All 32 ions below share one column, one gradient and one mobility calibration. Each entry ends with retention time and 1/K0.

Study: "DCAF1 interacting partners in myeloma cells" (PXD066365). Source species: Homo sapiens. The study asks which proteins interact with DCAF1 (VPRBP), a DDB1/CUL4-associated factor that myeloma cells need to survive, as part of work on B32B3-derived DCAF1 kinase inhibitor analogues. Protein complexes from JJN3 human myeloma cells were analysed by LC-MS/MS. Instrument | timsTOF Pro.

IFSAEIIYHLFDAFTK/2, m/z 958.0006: 115.8 min, 1/K0 1.205
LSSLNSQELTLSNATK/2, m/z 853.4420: 69.2 min, 1/K0 1.068
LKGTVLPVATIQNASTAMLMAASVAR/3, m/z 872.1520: 107.6 min, 1/K0 1.011
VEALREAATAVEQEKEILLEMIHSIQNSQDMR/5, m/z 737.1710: 114.6 min, 1/K0 0.922
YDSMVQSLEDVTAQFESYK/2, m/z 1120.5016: 109.9 min, 1/K0 1.184
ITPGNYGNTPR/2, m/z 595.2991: 39.9 min, 1/K0 0.880
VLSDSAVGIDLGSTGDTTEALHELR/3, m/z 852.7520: 91.5 min, 1/K0 1.068
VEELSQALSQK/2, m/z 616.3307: 54.8 min, 1/K0 0.910
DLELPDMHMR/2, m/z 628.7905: 76.4 min, 1/K0 0.911
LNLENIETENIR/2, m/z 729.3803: 77.5 min, 1/K0 0.964
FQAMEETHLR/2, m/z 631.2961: 46.6 min, 1/K0 0.931
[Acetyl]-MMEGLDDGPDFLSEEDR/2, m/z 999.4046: 107.1 min, 1/K0 1.145
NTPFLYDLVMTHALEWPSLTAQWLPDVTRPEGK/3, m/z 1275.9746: 116.6 min, 1/K0 1.199
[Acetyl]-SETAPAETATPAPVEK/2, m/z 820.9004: 55.9 min, 1/K0 1.069
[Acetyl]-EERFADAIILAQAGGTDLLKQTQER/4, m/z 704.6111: 99.9 min, 1/K0 0.874
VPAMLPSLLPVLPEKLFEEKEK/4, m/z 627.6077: 106.6 min, 1/K0 0.878
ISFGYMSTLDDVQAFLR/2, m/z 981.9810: 111.8 min, 1/K0 1.162
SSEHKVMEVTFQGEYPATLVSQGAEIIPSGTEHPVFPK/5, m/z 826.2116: 97.0 min, 1/K0 1.046
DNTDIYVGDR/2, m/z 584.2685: 55.4 min, 1/K0 0.875
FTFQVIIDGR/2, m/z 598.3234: 92.2 min, 1/K0 0.889
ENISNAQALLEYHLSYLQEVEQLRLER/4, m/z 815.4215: 103.9 min, 1/K0 1.013
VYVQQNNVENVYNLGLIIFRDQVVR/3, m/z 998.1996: 110.1 min, 1/K0 1.163
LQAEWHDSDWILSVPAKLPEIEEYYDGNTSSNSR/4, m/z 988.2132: 106.9 min, 1/K0 1.142
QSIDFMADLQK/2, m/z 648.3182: 83.7 min, 1/K0 0.931
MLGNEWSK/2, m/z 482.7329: 48.5 min, 1/K0 0.805
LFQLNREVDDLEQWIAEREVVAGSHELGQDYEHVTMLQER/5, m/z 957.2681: 108.7 min, 1/K0 1.050
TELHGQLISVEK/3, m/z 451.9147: 49.9 min, 1/K0 0.806
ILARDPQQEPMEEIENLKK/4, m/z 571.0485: 69.8 min, 1/K0 0.801
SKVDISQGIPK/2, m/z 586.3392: 45.0 min, 1/K0 0.891
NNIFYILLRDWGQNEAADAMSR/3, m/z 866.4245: 111.6 min, 1/K0 0.958
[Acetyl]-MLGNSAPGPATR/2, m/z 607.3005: 63.4 min, 1/K0 0.916
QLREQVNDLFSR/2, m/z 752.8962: 64.6 min, 1/K0 0.981